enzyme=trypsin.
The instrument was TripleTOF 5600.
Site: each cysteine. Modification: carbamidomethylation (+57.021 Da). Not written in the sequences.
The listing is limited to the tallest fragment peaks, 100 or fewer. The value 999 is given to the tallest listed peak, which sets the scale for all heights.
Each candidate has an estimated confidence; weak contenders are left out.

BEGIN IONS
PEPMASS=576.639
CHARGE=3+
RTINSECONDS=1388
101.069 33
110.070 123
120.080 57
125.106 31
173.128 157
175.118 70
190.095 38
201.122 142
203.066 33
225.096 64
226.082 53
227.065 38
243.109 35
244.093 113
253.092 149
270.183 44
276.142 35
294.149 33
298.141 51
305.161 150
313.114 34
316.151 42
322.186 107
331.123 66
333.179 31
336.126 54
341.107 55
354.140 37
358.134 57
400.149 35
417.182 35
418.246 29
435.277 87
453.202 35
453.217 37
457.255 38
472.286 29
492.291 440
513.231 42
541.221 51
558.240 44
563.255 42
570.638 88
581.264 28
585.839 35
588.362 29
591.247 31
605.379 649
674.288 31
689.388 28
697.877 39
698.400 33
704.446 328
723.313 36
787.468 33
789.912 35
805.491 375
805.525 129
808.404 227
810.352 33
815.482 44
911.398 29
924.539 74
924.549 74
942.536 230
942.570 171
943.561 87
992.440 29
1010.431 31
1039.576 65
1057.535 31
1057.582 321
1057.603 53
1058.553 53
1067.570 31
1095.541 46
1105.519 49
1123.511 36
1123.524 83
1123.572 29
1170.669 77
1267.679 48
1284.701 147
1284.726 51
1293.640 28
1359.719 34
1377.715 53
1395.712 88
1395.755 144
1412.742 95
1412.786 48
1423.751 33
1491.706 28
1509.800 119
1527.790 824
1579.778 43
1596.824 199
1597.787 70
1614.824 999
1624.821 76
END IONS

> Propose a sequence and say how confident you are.
LSDQNLDHTVLGIFR (high, 99%)

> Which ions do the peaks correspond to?
  110.070 H immonium
  120.080 F immonium
  173.128 a2
  175.118 y1
  201.122 b2
  203.066 internal SD
  225.096 internal DH-CO
  243.109 internal QN
  244.093 internal DQ
  253.092 internal DH
  270.183 internal VLG
  298.141 b3-H2O
  305.161 y2-NH3
  313.114 internal SDQ-H2O
  316.151 b3
  322.186 y2
  331.123 internal SDQ
  354.140 internal DHT
  358.134 internal DQN
  418.246 y3-NH3
  435.277 y3
  453.202 b8-H2O²⁺
  492.291 y4
  541.221 b5-NH3
  570.638 precursor-H2O³⁺
  585.839 y10²⁺
  605.379 y5
  697.877 y12-H2O²⁺
  704.446 y6
  787.468 y7-H2O
  805.491 y7
  924.539 y8-H2O
  942.536 y8
  1039.576 y9-H2O
  1057.582 y9
  1095.541 a10
  1105.519 b10-H2O
  1123.524 b10
  1170.669 y10
  1267.679 y11-NH3
  1284.701 y11
  1293.640 b12
  1395.755 y12-NH3
  1412.786 y12
  1509.800 y13-H2O
  1527.790 y13
  1596.824 y14-H2O
  1597.787 y14-NH3
  1614.824 y14

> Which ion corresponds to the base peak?
The signal at m/z 1614.824 corresponds to y14, namely the last 14 residues (SDQNLDHTVLGIFR), charge 1+.